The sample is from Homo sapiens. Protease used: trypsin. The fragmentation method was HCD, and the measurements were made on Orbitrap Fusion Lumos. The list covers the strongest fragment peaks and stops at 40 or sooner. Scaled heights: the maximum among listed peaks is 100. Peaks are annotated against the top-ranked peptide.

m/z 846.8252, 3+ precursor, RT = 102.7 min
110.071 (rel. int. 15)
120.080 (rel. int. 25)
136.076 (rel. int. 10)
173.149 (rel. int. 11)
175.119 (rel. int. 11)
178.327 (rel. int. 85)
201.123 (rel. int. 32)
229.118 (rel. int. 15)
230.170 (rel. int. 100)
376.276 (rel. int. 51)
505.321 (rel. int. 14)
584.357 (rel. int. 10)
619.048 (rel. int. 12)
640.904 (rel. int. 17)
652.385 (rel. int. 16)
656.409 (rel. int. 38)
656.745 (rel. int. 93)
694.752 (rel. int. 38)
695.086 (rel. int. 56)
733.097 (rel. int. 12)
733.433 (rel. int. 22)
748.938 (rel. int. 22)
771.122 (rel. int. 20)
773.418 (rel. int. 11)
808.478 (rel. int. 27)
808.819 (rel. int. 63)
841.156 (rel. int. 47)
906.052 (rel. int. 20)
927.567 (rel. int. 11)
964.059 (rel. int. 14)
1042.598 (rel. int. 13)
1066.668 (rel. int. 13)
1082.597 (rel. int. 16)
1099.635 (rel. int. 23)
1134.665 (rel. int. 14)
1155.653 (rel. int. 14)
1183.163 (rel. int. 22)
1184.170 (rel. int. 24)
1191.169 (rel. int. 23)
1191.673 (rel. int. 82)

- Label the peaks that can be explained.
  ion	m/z
F immonium	120.080
a2	201.123
b2	229.118
cleaved tag	230.170
y1	376.276
y2	505.321
y6(2+)	584.357
y7(2+)	640.904
y3	652.385
y13(3+)	733.097
y13(3+) isotope	733.433
y9(2+)	748.938
y15(3+)	808.478
y15(3+) isotope	808.819
prec-17(3+)	841.156
y10(2+)	927.567
b7	1042.598
y5	1066.668

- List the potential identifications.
  #1 DLLDDLK(tmt)SELTGK(tmt)FEK(tmt) - 99%